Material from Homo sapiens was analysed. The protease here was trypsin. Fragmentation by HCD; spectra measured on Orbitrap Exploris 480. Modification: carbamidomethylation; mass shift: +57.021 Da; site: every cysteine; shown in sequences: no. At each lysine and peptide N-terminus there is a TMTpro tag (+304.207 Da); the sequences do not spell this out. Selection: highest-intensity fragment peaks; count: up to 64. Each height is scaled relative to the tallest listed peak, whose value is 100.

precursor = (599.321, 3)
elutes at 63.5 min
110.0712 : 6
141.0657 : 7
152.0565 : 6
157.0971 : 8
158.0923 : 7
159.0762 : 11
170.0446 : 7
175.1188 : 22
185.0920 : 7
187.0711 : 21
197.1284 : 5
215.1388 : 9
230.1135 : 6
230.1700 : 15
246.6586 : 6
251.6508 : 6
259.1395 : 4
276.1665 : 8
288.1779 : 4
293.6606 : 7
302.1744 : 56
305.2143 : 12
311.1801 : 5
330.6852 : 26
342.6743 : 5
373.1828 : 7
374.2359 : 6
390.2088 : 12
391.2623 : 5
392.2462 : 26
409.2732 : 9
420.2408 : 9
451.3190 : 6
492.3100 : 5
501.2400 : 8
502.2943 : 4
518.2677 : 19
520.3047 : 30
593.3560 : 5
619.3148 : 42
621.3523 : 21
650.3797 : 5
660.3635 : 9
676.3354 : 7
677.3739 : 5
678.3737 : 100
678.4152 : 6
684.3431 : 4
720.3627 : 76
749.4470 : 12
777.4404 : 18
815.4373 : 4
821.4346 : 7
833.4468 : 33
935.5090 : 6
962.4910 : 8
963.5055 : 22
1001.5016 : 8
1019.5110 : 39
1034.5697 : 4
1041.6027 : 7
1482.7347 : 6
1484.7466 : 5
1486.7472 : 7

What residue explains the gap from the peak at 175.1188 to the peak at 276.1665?
The peaks are 101.0477 apart, matching threonine (T) with residue mass 101.0477.

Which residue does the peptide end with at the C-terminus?
Arginine, written R.

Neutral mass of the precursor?
Neutral mass: 1794.941 Da; formula: (m/z − 1.00728) × 3.

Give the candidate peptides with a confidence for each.
SQTGVGELTTQNTR, probability 99%

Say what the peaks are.
internal-TG-H2O at 141.0657 | internal-GV at 157.0971 | y1-NH3 at 158.0923 | internal-TG at 159.0762 | y1 at 175.1188 | internal-GE at 187.0711 | internal-LT-H2O at 197.1284 | internal-LT at 215.1388 | internal-QT at 230.1135 | y2-NH3 at 259.1395 | y2 at 276.1665 | intact tag at 305.2143 | y3-NH3 at 373.1828 | y3 at 390.2088 | b1 at 392.2462 | a2 at 492.3100 | y4-NH3 at 501.2400 | b2-H2O at 502.2943 | y4 at 518.2677 | b2 at 520.3047 | a3 at 593.3560 | y5 at 619.3148 | b3 at 621.3523 | a4 at 650.3797 | b4-H2O at 660.3635 | b4 at 678.3737 | y6 at 720.3627 | a5 at 749.4470 | b5 at 777.4404 | y7-H2O at 815.4373 | y7 at 833.4468 | a7 at 935.5090 | y8 at 962.4910 | b7 at 963.5055 | y9-H2O at 1001.5016 | y9 at 1019.5110

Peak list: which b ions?
b1, b2, b3, b4, b5 and b7.